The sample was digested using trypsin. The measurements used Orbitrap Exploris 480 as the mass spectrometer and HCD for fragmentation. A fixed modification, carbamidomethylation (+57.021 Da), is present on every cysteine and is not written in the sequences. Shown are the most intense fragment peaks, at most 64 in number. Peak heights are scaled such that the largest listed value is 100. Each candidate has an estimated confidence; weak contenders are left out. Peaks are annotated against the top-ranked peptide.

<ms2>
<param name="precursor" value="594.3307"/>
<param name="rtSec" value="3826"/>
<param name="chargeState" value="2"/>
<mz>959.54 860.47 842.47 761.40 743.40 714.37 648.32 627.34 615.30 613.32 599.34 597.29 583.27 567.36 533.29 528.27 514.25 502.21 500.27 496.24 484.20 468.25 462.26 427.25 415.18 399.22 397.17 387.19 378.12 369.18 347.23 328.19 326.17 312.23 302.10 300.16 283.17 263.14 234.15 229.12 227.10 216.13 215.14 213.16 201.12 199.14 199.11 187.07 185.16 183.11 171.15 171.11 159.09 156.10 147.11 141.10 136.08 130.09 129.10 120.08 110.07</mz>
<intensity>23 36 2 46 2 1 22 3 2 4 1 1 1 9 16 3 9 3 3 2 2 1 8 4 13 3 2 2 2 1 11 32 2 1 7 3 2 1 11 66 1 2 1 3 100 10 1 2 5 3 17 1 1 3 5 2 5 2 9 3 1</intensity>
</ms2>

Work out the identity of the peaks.
| m/z | ion |
|---|---|
| 147.11 | y1 |
| 234.15 | y2 |
| 347.23 | y3 |
| 462.26 | y4 |
| 533.29 | y5 |
| 648.32 | y6 |
| 761.40 | y7 |
| 860.47 | y8 |
| 959.54 | y9 |
| 229.12 | b2 |
| 328.19 | b3 |
| 427.25 | b4 |
| 129.10 | y1-H2O |
| 130.09 | y1-NH3 |
| 216.13 | y2-H2O |
| 743.40 | y7-H2O |
| 842.47 | y8-H2O |
| 201.12 | a2 |
| 171.15 | int VV-CO |
| 185.16 | int IV-CO |
| 187.07 | int DA |
| 199.14 | int VV |
| 213.16 | int IV |
| 300.16 | int LDA |
| 302.10 | int DAD |
| 312.23 | int IVV |
| 387.19 | int ADLS |
| 399.22 | int VLDA |
| 415.18 | int LDAD |

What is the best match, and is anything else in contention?
DIVVLDADLSK 99%

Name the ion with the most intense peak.
The signal at m/z 201.12 is annotated a2: the first 2 residues (DI), charge 1+, minus CO.

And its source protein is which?
Transketolase family protein (GQ588_14210, A0A857DK10), residues 32 to 42.

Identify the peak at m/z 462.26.
Identity of m/z 462.26: y4 - the last 4 residues (DLSK), charge 1+.